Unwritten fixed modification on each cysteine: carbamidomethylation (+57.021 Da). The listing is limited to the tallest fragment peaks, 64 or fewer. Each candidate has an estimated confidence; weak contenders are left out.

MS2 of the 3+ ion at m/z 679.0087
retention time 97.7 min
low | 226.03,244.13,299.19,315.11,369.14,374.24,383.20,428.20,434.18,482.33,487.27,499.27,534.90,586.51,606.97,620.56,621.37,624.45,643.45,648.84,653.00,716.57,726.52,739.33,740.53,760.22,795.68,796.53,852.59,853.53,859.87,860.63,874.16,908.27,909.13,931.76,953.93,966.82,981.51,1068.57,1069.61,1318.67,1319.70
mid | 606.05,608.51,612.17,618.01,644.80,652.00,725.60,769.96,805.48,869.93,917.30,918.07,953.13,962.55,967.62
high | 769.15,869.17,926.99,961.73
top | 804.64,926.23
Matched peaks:
m/z 624.45: y5
m/z 739.33: y6 +D
m/z 852.59: y7 +I
m/z 1068.57: y9 +SE
m/z 608.51: y10 2+ +F
m/z 652.00: y11 2+ +S
m/z 725.60: y12 2+ +F
m/z 769.15: y13 2+ +S
m/z 804.64: y14 2+ +A
m/z 869.17: y15 2+ +E
m/z 926.23: y16 2+ +N
m/z 961.73: y17 2+ +A
m/z 428.20: b4
m/z 967.62: b9
m/z 859.87: y15-H2O 2+
m/z 917.30: y16-H2O 2+ or y16-NH3 2+
m/z 740.53: y6 iso1
m/z 853.53: y7 iso1
m/z 1069.61: y9 iso1
Best hit: LANEASFSFSEIDHLLNK
Confidence: secure, 99%
Calculated monoisotopic mass: 2034.0058 Da
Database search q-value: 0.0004
Taxon: Mesomycoplasma hyopneumoniae
Precursor neutral mass: 2034.004 Da

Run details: The study's record names Mesomycoplasma hyopneumoniae 232 and Mycoplasma feriruminatoris. Conditions of this sample: strain: 232; material: cells; medium: Hayflick medium without glucose with 0.5% sodium pyruvate; time: 48 h growth. Enzymatic digestion was performed using trypsin. Instrument and fragmentation method: LTQ Orbitrap Velos, CID. Low-resolution MS/MS; allow 0.5 m/z on fragment masses.